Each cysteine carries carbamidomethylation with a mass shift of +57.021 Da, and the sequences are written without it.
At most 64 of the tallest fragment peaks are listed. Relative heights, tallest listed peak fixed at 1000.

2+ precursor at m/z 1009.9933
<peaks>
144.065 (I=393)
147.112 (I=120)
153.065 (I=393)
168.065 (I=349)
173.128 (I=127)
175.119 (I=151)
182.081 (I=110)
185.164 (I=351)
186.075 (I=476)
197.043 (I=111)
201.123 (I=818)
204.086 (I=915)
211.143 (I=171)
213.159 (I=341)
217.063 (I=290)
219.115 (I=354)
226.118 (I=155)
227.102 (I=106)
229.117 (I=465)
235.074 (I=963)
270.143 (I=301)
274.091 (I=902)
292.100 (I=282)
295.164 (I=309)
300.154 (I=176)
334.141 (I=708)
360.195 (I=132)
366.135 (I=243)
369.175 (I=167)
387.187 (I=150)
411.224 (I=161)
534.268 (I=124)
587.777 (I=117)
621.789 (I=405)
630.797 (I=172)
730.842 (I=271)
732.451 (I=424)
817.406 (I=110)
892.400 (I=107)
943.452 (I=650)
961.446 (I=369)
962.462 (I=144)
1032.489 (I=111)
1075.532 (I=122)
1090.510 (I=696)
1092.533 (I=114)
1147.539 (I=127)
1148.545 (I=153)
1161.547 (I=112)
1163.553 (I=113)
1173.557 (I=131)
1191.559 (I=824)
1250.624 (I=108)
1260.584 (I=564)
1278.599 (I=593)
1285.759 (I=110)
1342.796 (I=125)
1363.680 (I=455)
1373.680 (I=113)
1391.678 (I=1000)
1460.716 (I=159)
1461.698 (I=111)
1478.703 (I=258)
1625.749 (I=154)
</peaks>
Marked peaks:
| m/z | ion |
|---|---|
| 182.081 | y1 |
| 185.164 | int. VL-CO |
| 201.123 | a2 |
| 213.159 | int. VL |
| 217.063 | int. SM[Oxidation]-H2O |
| 229.117 | b2 |
| 235.074 | int. SM[Oxidation] |
| 295.164 | y2 |
| 300.154 | b3 |
| 334.141 | int. SM[Oxidation]V |
| 360.195 | int. M[Oxidation]VL |
| 369.175 | b4-H2O |
| 387.187 | b4 |
| 587.777 | b11-NH3(2+) |
| 630.797 | b12-H2O(2+) |
| 730.842 | b14-H2O(2+) |
| 943.452 | b9 |
| 1090.510 | b10 |
| 1173.557 | b11-H2O |
| 1191.559 | b11 |
| 1260.584 | b12-H2O |
| 1278.599 | b12 |
| 1363.680 | a13 |
| 1373.680 | b13-H2O |
| 1391.678 | b13 |
| 1460.716 | b14-H2O |
| 1461.698 | b14-NH3 |
| 1478.703 | b14 |
| 1625.749 | b15 |
Peptide call: DLASLGRDDFTSLSM[Oxidation]VLY
Conf.: 99%
Modifications: oxidation on M15
Molecular formula: C88H139N21O31S
Calculated mass: 2017.9667 Da
Precursor error: +2.7 ppm
Bonds covered: 12 of 17
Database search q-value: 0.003

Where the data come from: Cleaved with trypsin.